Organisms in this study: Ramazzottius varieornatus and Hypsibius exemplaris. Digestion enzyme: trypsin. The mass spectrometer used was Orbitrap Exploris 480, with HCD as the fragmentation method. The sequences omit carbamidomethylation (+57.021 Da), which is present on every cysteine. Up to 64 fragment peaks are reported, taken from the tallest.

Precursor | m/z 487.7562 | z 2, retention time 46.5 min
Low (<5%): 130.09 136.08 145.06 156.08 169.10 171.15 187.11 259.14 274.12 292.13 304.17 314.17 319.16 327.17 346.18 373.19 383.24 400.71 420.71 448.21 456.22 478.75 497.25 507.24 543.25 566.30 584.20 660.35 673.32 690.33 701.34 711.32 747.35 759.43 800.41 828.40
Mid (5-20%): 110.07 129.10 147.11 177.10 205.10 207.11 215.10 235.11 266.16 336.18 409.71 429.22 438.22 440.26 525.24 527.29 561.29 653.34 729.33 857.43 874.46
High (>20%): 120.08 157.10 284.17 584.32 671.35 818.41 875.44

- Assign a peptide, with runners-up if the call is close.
  VGFSGSGVHK (99%)

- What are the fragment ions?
  * 110.07 = immonium H
* 120.08 = immonium F
* 129.10 = a2
* 130.09 = y1-NH3
* 145.06 = int SG
* 147.11 = y1
* 157.10 = b2
* 177.10 = int GF-CO
* 205.10 = int GF
* 207.11 = int FS-CO
* 235.11 = int FS
* 266.16 = y2-H2O
* 274.12 = int GFS-H2O
* 284.17 = y2
* 292.13 = int GFS
* 304.17 = b3
* 327.17 = y7-H2O++
* 336.18 = y7++
* 373.19 = b4-H2O
* 383.24 = y3
* 400.71 = y8-H2O++
* 409.71 = y8++
* 429.22 = y9-H2O++
* 438.22 = y9++
* 440.26 = y4
* 478.75 = precursor-H2O++
* 527.29 = y5
* 566.30 = y6-H2O
* 584.32 = y6
* 653.34 = y7-H2O
* 671.35 = y7
* 673.32 = b8-H2O
* 800.41 = y8-H2O
* 818.41 = y8
* 828.40 = b9
* 857.43 = y9-H2O
* 875.44 = y9